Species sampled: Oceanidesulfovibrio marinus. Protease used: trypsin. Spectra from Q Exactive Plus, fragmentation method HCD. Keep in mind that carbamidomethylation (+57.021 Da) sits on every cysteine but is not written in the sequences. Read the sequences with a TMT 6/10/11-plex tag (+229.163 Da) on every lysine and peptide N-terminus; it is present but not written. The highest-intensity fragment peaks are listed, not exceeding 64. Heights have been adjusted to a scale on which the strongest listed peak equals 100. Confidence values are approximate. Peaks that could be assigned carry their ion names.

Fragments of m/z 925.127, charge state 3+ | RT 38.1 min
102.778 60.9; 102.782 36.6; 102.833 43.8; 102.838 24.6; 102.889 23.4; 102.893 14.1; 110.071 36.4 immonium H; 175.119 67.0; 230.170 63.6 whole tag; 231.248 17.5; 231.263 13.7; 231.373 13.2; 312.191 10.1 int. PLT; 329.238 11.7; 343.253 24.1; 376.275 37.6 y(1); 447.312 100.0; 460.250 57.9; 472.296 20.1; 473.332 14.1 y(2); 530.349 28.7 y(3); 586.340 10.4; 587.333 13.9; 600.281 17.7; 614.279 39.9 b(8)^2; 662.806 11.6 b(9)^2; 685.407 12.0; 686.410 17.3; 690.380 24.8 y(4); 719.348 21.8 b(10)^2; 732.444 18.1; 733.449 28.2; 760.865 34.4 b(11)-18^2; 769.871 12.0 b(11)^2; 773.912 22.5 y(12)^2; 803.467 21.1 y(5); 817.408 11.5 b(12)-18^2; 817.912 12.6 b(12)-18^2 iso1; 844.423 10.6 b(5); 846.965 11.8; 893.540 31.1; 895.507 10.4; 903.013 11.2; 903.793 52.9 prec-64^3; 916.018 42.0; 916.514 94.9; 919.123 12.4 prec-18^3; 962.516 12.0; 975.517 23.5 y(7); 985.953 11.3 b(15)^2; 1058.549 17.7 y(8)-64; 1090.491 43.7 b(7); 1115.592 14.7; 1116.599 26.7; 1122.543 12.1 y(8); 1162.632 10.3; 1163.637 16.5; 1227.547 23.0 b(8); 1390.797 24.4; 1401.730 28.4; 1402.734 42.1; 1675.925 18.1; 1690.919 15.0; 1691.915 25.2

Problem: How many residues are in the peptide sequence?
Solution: 20 residues.

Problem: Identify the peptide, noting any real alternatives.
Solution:
1) EVEQEMDHPLTIM(ox)GDLCGPK | secure

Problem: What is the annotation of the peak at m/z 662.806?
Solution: At m/z 662.806: b(9)^2, corresponding to the first 9 residues (EVEQEMDHP), charge 2+.

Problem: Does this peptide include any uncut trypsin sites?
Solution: The peptide contains none.